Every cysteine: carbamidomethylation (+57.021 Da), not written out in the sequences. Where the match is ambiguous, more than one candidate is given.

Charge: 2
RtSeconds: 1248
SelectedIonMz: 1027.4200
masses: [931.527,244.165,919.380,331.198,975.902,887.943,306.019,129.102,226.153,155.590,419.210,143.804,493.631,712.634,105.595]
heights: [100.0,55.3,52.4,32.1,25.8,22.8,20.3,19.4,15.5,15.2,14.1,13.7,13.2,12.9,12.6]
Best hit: TDCSSGDASRPSSDNADSPK - 60%
Precursor neutral mass: 2052.825 Da
Assignments: 244.165 [y2]; 919.380 [y18²⁺]; 331.198 [y3]; 129.102 [y1-H2O]; 226.153 [y2-H2O]

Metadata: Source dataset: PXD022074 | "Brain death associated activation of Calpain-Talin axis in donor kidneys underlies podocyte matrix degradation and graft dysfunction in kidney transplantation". The sample comes from Homo sapiens. Conditions of this sample: run type: fraction series; material: kidney cortex biopsy, pooled; fraction: gel slice 05. Protein digestion was performed with trypsin. The spectra were recorded on Q Exactive HF.